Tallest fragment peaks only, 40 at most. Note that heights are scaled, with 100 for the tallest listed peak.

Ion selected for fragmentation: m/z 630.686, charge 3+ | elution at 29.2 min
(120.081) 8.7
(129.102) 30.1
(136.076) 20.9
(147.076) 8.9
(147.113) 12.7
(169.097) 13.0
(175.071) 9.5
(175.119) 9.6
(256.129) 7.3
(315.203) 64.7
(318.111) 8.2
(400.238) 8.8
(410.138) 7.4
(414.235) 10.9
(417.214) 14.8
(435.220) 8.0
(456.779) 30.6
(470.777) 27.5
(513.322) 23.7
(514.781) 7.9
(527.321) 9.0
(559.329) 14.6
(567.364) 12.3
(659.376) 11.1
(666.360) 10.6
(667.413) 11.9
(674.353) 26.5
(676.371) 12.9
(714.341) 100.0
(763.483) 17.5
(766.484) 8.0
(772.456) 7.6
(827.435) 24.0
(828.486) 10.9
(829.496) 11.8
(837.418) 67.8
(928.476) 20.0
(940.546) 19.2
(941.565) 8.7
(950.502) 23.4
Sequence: SSVKKEPALIYDMLPAK (confidence 99%)
Mods: none | Formula: C86H144N20O25S | Monoisotopic mass: 1889.0332 Da | Intensity explained: 52% | Backbone bonds with an ion: 9 of 16 | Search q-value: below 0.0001 | Taxon: Akkermansia muciniphila | Order not shown by the fragments: V3-E6, P7-A8, M13-L14, P15-A16
Peak assignments: 147.11 [y1]; 315.20 [y3]; 559.33 [y5]; 674.35 [y6]; 837.42 [y7]; 950.50 [y8]; 175.07 [b2]; 659.38 [b6]; 414.24 [b8^2+]; 940.55 [b9]; 470.78 [b9^2+]; 527.32 [b10^2+]; 666.36 [b12^2+]; 129.10 [y1-H2O]; 256.13 [b3-H2O]; 147.08 [a2]; 169.10 [internal PA]; 410.14 [internal YDM]; 136.08 [imm Y]

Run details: Source species: Akkermansia muciniphila ATCC BAA-835. Sample details: strain: MucT (ATCC BAA-835); material: cells; medium: basal medium; treatment: vehicle control; time: 12 h. Enzyme used for proteolysis: trypsin. Fragment spectra were generated by HCD and measured on Orbitrap Exploris 480.